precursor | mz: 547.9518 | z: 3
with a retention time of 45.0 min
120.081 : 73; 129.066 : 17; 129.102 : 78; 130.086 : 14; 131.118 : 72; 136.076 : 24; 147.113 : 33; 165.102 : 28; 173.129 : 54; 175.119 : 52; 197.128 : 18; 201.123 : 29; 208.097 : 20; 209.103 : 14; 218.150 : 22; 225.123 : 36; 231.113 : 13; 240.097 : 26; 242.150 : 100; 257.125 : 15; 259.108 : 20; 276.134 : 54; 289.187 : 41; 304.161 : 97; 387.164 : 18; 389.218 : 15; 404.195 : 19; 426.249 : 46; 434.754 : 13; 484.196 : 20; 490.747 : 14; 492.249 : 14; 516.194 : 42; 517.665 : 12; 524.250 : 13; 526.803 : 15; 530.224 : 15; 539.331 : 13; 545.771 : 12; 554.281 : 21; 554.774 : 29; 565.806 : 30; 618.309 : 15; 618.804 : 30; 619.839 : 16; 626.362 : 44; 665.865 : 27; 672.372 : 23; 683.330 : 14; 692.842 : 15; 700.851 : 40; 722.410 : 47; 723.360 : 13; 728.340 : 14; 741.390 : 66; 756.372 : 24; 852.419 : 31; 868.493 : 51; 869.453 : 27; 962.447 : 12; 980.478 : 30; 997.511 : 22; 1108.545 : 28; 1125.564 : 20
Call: LQFQQQQN[+0.9840]SIHAAK (confidence 99%)
Mods: deamidation on N8
Calculated mass: 1640.8271 Da
Source protein: Zinc finger CCCH domain-containing protein 14 (ZC3H14, Q6PJT7)
Peak labels:
120.081 : 73 F immonium; 129.066 : 17 ?; 129.102 : 78 y1-18; 130.086 : 14 y1-17; 131.118 : 72 ?; 136.076 : 24 ?; 147.113 : 33 y1; 165.102 : 28 ?; 173.129 : 54 ?; 175.119 : 52 ?; 197.128 : 18 ?; 201.123 : 29 y2-17; 208.097 : 20 ?; 209.103 : 14 internal HA; 218.150 : 22 y2; 225.123 : 36 b2-17; 231.113 : 13 ?; 240.097 : 26 ?; 242.150 : 100 b2; 257.125 : 15 internal QQ; 259.108 : 20 ?; 276.134 : 54 internal QF; 289.187 : 41 y3; 304.161 : 97 ?; 387.164 : 18 ?; 389.218 : 15 b3; 404.195 : 19 internal QFQ; 426.249 : 46 y4; 434.754 : 13 ?; 484.196 : 20 ?; 490.747 : 14 y9-17^2; 492.249 : 14 ?; 516.194 : 42 ?; 517.665 : 12 ?; 524.250 : 13 ?; 526.803 : 15 ?; 530.224 : 15 ?; 539.331 : 13 y5; 545.771 : 12 ?; 554.281 : 21 y10-18^2; 554.774 : 29 y10-17^2; 565.806 : 30 ?; 618.309 : 15 y11-18^2; 618.804 : 30 y11-17^2; 619.839 : 16 ?; 626.362 : 44 y6; 665.865 : 27 ?; 672.372 : 23 ?; 683.330 : 14 ?; 692.842 : 15 ?; 700.851 : 40 y12^2; 722.410 : 47 ?; 723.360 : 13 ?; 728.340 : 14 ?; 741.390 : 66 y7; 756.372 : 24 b6-17; 852.419 : 31 y8-17; 868.493 : 51 ?; 869.453 : 27 y8; 962.447 : 12 ?; 980.478 : 30 y9-17; 997.511 : 22 y9; 1108.545 : 28 y10-17; 1125.564 : 20 y10

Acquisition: The sample under study is from Homo sapiens. Enzyme: trypsin. The spectra were recorded with HCD fragmentation.